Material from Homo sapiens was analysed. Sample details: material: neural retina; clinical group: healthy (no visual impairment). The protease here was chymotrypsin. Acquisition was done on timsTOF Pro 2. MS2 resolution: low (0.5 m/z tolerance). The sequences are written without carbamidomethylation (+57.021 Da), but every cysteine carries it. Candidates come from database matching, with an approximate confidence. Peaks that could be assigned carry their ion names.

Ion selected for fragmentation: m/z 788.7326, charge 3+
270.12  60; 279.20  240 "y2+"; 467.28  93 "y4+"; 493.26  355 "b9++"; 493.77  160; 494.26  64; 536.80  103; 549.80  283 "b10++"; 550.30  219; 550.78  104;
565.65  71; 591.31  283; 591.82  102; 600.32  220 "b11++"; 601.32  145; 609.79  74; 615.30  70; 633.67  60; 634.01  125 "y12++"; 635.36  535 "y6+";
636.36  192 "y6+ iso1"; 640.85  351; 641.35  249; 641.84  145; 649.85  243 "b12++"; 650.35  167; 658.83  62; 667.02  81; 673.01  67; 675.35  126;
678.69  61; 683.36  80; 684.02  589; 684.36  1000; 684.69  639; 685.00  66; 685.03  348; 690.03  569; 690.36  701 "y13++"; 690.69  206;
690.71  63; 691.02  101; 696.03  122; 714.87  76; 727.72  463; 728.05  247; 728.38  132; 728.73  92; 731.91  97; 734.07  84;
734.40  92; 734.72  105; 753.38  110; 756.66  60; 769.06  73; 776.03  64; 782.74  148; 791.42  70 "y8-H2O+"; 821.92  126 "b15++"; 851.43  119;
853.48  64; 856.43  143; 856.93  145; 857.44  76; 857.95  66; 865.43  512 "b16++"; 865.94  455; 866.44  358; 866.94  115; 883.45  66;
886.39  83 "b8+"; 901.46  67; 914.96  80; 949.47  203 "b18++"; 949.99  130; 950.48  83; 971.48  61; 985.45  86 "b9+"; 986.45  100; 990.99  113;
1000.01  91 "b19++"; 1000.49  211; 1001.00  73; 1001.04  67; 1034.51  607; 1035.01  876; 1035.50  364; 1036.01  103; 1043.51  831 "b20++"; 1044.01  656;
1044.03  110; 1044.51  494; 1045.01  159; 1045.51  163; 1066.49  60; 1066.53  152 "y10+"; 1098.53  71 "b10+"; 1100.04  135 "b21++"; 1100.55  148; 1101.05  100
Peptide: GTREPDTEVITVEKSSPATSLF
Match confidence: 0.99
Modifications: none; Theoretical neutral mass: 2363.1856 Da; Mass error: -4.1 ppm; Share of listed intensity explained: 26%; Bonds covered: 11 of 21; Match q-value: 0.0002; From protein: Bcl-2-like protein 13 (BCL2L13, Q9BXK5); Residues: 356-377; Residues whose order the peaks leave open: G1-E8, E13-S15, P17-A18